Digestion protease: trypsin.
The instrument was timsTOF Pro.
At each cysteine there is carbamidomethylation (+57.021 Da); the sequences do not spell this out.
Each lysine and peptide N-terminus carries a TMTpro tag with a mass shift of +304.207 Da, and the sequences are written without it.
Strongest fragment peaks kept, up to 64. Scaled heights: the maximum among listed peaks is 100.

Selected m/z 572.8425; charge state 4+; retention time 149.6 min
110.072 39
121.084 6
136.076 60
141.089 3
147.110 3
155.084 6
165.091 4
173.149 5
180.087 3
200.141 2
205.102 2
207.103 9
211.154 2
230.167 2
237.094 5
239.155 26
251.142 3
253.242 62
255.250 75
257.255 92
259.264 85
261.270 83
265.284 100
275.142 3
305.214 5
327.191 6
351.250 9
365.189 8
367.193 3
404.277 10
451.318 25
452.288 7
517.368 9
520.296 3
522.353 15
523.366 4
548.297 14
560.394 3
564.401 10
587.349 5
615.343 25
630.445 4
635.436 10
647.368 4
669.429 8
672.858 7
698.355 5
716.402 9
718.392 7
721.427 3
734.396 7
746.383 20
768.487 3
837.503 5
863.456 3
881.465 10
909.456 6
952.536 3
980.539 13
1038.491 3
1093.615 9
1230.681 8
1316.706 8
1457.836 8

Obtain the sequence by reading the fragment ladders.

The 4+ precursor at m/z 572.8425 corresponds to a neutral mass of 2287.341 Da.

Reading the y ions from the C-terminus, with water plus a proton (19.018) as the start:
y1 451.318: +432.300 = K(+304.21)
y2 522.353: +71.035 = A
y3 635.436: +113.083 = L/I
From: last y ion; to: whole peptide (MH+); difference: 1652.91 = unidentified residues

Take a proton (1.007) as the start and read the b series from the N-terminus:
b2 548.297: +547.290 = a gap consistent with D + Q, or E + N, or G + W, after taking off the terminal +304.21
b3 647.368: +99.071 = V
b4 734.396: +87.028 = S
b5 881.465: +147.069 = F
b6 980.539: +99.074 = V
b7 1093.615: +113.076 = L/I
b8 1230.681: +137.066 = H

Between the cleavages of b 1230.681 and y 635.436, by the precursor mass: 423.24 = unidentified residues

These steps get as far as (547.290 Da)VSFVLH(423.24 Da)LAK, leaving the gaps open. Any L could be I.

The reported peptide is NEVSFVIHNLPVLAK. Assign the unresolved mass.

Gap 547.290 -> (+304.21)-NE (547.293)
Gap 423.24 -> NLPV (423.248)
Whole peptide: calculated 2287.355 Da, measured 2287.341.

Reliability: 99%
Ions assigned: Imm-H = 110.072 | tag ion = 305.214 | y1 = 451.318 | a2 = 520.296 | y2 = 522.353 | b2 = 548.297 | y3 = 635.436 | b3 = 647.368 | b9++ = 672.858 | b4 = 734.396 | b5-H2O = 863.456 | b5 = 881.465 | a6 = 952.536 | b6 = 980.539 | b7 = 1093.615 | b8 = 1230.681